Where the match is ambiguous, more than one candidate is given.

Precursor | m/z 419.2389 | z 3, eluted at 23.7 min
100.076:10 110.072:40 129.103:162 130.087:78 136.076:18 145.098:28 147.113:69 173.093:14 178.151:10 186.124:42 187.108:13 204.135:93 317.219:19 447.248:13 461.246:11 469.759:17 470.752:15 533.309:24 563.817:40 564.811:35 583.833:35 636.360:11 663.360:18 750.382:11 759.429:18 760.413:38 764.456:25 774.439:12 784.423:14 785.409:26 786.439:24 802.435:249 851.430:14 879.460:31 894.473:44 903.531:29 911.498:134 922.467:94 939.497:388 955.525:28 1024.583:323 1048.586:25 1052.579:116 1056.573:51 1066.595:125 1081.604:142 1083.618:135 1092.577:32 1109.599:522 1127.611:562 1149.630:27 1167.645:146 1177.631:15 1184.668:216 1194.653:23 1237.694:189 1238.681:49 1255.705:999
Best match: ATYRGPRHIGK
Confidence: firm, 99%
Also possible: n/a
Formula: C55H90N20O14
Calculated monoisotopic mass: 1254.6945 Da
Precursor error: +0.3 ppm
Share of listed intensity explained: 76%
Backbone bonds with an ion: 7 of 10
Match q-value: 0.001
Source protein: Very large A-kinase anchor protein (CRYBG3, Q68DQ2)
Location: 230-240
Order not shown by the fragments: Y3-R4, G5-R7
Explained peaks:
imm H: 110.072
y1-H2O: 129.103
y1-NH3: 130.087
imm Y: 136.076
a2: 145.098
y1: 147.113
b2: 173.093
y2-H2O: 186.124
y2-NH3: 187.108
y2: 204.135
y3: 317.219
b8-H2O++: 461.246
y10-H2O++: 583.833
y7: 764.456
a7: 774.439
b7-H2O: 784.423
b7-NH3: 785.409
b7: 802.435
y8-NH3: 903.531
a8: 911.498
b8-NH3: 922.467
b8: 939.497
a9: 1024.583
b9: 1052.579
y9-NH3: 1066.595
a10: 1081.604
y9: 1083.618
b10-NH3: 1092.577
b10: 1109.599
y10-NH3: 1167.645
y10: 1184.668
parent: 1255.705

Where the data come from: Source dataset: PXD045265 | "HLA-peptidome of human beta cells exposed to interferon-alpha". The sample analysed here came from Homo sapiens. HLA-I immunoprecipitation with W6/32 antibody, peptides eluted in 10% acetic acid, fractionated by RP-HPLC (odd/even pools), analysed on Ultimate 3000 RSLCnano with Fusion Lumos, C18 column, DDA, label-free. Sample details: strain: ECN90 beta-cell line; material: pancreatic beta cells; treatment: interferon-alpha; fraction: even HPLC fractions pool. Peptides analyzed as is, no protease digest.